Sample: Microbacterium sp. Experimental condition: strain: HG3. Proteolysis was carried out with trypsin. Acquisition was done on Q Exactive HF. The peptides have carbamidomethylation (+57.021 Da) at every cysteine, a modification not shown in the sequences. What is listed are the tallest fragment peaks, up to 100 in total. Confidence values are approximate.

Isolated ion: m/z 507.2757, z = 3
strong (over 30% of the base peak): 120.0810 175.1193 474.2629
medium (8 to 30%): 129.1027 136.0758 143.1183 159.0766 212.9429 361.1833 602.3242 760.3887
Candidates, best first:
1) LGIAEYLSAQLGER (probable, 90%)
Modifications: none | Chemical formula: C67H110N18O22 | Mass error: +0.7 ppm | Share of listed intensity explained: 58% | Bonds covered: 5 of 13 | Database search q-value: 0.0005 | Neutral mass: 1518.805 Da | Stretches of unproven order: L1-L7, S8-A9, G12-E13
Peak labels: 136.0758 [Imm-Y] | 143.1183 [a2] | 159.0766 [int. SA] | 175.1193 [y1] | 361.1833 [y3] | 474.2629 [y4] | 602.3242 [y5] | 760.3887 [y7]